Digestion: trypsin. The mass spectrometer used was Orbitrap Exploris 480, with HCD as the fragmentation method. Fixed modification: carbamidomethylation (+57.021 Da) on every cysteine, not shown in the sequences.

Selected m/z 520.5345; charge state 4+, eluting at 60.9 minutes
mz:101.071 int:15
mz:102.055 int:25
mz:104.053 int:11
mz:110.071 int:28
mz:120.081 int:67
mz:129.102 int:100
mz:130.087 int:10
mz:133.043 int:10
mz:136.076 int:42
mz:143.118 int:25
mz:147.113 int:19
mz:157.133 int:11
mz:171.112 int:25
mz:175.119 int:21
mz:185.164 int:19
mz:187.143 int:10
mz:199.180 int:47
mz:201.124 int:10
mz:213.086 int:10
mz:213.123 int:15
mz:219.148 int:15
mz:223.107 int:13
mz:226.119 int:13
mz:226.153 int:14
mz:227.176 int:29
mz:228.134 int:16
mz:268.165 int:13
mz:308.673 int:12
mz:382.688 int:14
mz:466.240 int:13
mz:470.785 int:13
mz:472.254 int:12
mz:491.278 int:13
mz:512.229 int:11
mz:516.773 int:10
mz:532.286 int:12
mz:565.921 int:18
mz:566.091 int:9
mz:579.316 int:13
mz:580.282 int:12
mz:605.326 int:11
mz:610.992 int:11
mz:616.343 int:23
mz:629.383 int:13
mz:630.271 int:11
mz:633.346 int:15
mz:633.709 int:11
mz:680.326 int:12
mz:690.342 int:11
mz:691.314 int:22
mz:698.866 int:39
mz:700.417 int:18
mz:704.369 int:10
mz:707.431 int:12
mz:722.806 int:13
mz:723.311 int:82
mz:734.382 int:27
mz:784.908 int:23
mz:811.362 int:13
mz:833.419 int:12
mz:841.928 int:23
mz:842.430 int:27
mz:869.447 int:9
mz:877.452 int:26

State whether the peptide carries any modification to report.
No, none to report.

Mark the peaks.
175.119 (y1 +R) | 466.240 (y4 +YGA) | 633.346 (y11^2) | 698.866 (y12^2 +M) | 734.382 (y13^2 +A) | 784.908 (y14^2 +T) | 841.928 (y15^2 +N) | 877.452 (y16^2 +A) | 227.176 (b2 +IL) | 833.419 (y15-17^2) | 199.180 (a2) | 104.053 (M immonium) | 136.076 (Y immonium) | 842.430 (y15^2 13C)

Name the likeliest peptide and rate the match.
ILVANTAMDTDKVKIYGAR
Confidence: 99%

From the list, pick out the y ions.
y1, y4, y11, y12, y13, y14, y15 and y16.